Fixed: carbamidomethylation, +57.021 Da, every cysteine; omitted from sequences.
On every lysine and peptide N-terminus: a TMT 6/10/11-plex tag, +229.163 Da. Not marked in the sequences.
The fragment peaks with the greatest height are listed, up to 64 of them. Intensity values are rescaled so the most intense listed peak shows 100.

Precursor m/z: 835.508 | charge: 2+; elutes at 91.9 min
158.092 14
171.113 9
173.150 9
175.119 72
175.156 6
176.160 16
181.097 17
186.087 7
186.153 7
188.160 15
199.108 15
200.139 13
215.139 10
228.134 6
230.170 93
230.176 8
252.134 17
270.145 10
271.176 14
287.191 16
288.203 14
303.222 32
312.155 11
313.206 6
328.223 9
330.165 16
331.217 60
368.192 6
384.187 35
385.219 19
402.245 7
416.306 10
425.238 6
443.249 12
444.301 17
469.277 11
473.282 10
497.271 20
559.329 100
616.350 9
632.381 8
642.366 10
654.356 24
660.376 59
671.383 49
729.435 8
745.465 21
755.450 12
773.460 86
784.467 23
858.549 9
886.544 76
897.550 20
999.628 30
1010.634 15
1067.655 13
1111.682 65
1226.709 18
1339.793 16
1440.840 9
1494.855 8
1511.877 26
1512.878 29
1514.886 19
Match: TLDTLLLPTANIR (0.99)
Chemical formula: C72[13C]4H133N18[15N]O22
Calculated monoisotopic mass: 1668.9977 Da
Explained intensity: 84%
Bond coverage: 11 of 12
From protein: Ras GTPase-activating-like protein IQGAP2 (Iqgap2, Q3UQ44)
Organism: Mus musculus
Stretches of unproven order: P8-T9
Explained peaks:
b3 559.329
intact tag 230.170
b5 773.460
b6 886.544
y1 175.119
y10 1111.682
b1 331.217
b4 660.376
y6 671.383
PTAN internal 384.187
a1 303.222
b7 999.628
y6-NH3 654.356
y7 784.467
a5 745.465
PTANI internal 497.271
y8 897.550
y3-NH3 385.219
y11 1226.709
b2 444.301
PT-H2O internal 181.097
PTA-H2O internal 252.134
LDT internal 330.165
y12 1339.793
y9 1010.634
PT internal 199.108
y1-NH3 158.092
y2 288.203
y2-NH3 271.176
NI-CO internal 200.139
b5-H2O 755.450
LDTL internal 443.249
LDT-H2O internal 312.155
b4-H2O 642.366
y4 473.282
TL internal 215.139
PTA internal 270.145
a2 416.306
PT-CO internal 171.113
TLL internal 328.223
a6 858.549
a4 632.381
AN internal 186.087
y3 402.245
NI internal 228.134

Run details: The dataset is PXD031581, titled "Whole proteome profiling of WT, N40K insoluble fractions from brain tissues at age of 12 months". The sample material stems from Mus musculus. Recorded for this sample: run type: fraction series; material: hippocampus; time: 12 months of age; extract: RIPA-insoluble fraction (8 M urea, 2% SDS); tmt mix: wild type and N40K transgenic; fraction: 28. Proteolytic enzyme: trypsin. Fragmentation: HCD; instrument: Q Exactive HF.